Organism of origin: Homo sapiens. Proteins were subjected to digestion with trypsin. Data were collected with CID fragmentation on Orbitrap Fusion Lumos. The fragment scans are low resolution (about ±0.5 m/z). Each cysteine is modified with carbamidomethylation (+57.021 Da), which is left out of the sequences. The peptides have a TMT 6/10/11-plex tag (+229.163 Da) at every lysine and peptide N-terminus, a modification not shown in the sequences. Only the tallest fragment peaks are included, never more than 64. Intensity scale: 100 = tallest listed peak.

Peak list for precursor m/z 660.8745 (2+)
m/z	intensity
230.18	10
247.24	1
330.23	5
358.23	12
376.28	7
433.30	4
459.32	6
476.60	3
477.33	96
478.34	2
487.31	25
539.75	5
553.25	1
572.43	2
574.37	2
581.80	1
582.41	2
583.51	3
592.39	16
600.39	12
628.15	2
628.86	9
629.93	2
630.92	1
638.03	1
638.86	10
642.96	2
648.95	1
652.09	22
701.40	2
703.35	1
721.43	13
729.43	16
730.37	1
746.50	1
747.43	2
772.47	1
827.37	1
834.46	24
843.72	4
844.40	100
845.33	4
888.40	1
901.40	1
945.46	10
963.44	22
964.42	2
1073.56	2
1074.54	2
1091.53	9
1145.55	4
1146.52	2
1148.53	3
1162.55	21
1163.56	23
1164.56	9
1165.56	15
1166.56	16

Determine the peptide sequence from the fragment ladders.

The 2+ precursor at m/z 660.8745 corresponds to a neutral mass of 1319.734 Da.

We read the y series from the C-terminus, starting from water plus a proton (19.018):
y1 376.28: +357.26 = K(+229.16)
y2 477.33: +101.05 = T
y3 592.39: +115.06 = D
y4 721.43: +129.04 = E
y5 834.46: +113.03 = L/I
y6 963.44: +128.98 = E
Last y -> MH+ (whole peptide): 357.30 = Q with the terminal +229.16

b series from the N-terminal end, starting value H+ (1.007):
b1 358.23: +357.22 = Q with the terminal +229.16
b2 487.31: +129.08 = E
b3 600.39: +113.08 = L/I
b4 729.43: +129.04 = E
b5 844.40: +114.97 = D
b6 945.46: +101.06 = T
What remains between the final b ion and the whole peptide (MH+, less water)? 357.27 = K(+229.16)

Matched peptide: QELEDTK. Calculated mass: 1319.734 Da. The masses do not tell L from I, so that choice is not read from the ladders.

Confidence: high, 99%
Labelled peaks:
376.28	y1
477.33	y2
592.39	y3
721.43	y4
834.46	y5
963.44	y6
358.23	b1
487.31	b2
600.39	b3
729.43	b4
844.40	b5
945.46	b6
583.51	b3-NH3
330.23	a1
652.09	parent-H2O++
478.34	y2 isotope
730.37	b4 isotope
845.33	b5 isotope
964.42	y6 isotope